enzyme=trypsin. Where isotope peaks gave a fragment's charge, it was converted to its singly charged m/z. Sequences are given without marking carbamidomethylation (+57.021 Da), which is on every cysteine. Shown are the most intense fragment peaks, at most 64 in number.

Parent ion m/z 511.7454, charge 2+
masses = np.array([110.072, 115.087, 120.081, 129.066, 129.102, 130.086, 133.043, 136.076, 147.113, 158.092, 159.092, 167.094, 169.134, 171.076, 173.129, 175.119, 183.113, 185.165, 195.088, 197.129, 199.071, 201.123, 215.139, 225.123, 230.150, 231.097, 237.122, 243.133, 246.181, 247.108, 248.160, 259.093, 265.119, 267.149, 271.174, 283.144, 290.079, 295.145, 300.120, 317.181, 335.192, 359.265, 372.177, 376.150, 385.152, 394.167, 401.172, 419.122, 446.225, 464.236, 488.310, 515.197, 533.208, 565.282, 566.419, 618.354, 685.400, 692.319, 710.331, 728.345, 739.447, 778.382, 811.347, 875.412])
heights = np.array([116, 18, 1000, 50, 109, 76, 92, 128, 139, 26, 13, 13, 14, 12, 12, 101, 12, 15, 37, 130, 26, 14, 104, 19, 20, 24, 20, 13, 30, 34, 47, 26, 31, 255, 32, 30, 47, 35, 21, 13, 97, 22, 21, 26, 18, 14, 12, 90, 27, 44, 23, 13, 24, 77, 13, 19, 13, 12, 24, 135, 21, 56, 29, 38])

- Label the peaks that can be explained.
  {"imm(F)": 120.081, "a2": 267.149, "y1": 147.113, "y6": 728.345, "imm(Y)": 136.076, "y1-H2O": 129.102, "y3": 335.192, "y5": 565.282, "y1-NH3": 130.086, "y2": 248.160, "y4": 464.236, "y7": 875.412, "b2": 295.145, "internal YT-H2O": 247.108, "internal YT": 265.119, "y5 2+": 283.144, "y4-H2O": 446.225, "internal TE": 231.097, "y6-H2O": 710.331, "internal YT-CO": 237.122, "y2-H2O": 230.150, "y3-H2O": 317.181}

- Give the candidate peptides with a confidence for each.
  FFYTESTK
Chance of being right: 99%

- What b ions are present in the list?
  b2.

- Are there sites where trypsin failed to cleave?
  Zero missed sites.